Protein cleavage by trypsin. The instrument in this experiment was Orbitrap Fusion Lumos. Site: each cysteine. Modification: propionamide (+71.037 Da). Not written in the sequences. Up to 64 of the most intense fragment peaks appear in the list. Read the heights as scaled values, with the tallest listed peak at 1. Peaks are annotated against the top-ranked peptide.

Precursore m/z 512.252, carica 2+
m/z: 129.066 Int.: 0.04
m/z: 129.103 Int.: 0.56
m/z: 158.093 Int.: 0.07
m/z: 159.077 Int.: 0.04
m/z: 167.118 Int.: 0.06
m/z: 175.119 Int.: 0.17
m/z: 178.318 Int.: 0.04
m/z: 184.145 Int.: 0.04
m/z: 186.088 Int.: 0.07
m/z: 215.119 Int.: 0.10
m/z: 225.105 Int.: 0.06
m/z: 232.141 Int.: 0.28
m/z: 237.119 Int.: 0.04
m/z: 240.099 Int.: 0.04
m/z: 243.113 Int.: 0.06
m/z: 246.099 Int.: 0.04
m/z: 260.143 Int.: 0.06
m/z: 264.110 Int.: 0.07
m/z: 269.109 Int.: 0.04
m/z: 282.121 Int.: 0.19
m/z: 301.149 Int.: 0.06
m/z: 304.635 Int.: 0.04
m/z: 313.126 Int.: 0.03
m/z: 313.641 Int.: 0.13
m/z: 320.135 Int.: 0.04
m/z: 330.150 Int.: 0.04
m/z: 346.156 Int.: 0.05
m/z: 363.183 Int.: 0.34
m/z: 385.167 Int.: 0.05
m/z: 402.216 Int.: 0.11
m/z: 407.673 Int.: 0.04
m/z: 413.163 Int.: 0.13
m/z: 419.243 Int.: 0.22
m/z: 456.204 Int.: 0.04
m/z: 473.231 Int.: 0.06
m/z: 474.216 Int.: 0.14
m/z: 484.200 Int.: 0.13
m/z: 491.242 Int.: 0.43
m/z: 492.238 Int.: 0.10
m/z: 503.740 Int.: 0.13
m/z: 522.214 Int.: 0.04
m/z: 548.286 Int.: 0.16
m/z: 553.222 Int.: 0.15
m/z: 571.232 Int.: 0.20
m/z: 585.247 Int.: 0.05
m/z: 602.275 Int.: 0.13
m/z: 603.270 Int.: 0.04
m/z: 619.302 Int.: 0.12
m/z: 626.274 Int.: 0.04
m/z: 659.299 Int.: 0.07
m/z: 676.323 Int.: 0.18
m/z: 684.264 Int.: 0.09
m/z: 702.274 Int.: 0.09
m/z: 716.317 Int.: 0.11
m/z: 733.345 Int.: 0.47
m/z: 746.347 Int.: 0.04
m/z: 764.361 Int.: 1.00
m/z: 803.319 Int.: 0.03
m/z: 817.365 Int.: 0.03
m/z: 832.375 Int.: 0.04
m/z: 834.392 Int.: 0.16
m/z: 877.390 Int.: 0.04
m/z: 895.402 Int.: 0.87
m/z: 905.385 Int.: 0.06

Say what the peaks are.
y1 at 175.119; y3 at 419.243; y4 at 548.286; y6 at 764.361; y7 at 895.402; b2 at 260.143; y1-NH3 at 158.093; y3-NH3 at 402.216; y6-H2O at 746.347; y7-H2O at 877.390; b3-NH3 at 330.150; prec-NH3++ at 503.740

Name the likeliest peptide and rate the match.
KMSEEPFR
Certainty: near certain
Runners-up: none

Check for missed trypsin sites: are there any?
1, located after K1.

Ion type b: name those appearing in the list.
b2.

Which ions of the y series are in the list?
y1, y3, y4, y6 and y7.

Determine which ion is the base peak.
The peak at m/z 764.361 belongs to y6, i.e. the last 6 residues (SEEPFR), charge 1+.